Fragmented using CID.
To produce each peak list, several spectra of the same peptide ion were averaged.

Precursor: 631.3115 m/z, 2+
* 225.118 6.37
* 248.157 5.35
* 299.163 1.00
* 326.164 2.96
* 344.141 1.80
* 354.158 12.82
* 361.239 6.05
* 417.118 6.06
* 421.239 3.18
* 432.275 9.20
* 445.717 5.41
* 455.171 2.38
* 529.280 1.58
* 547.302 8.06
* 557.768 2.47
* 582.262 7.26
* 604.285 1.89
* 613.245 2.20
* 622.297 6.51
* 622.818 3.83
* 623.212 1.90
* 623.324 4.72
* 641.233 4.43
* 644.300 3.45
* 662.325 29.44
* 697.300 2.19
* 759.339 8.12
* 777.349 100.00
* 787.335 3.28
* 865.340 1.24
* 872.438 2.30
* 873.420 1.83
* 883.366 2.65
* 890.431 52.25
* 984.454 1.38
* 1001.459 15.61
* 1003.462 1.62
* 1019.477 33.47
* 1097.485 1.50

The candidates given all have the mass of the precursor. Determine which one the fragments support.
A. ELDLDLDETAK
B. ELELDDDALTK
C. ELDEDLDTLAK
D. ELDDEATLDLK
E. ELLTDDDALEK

Option B.

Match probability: 0.99
Peaks accounted for:
- 225.118: b2-H2O
- 248.157: y2
- 344.141: LDD internal
- 354.158: b3-H2O
- 361.239: y3
- 417.118: DDDA internal
- 432.275: y4
- 445.717: y8(2+)
- 547.302: y5
- 582.262: b5-H2O
- 622.297: prec-H2O(2+)
- 662.325: y6
- 759.339: y7-H2O
- 777.349: y7
- 890.431: y8
- 1001.459: y9-H2O
- 1019.477: y9
- 1097.485: b10-H2O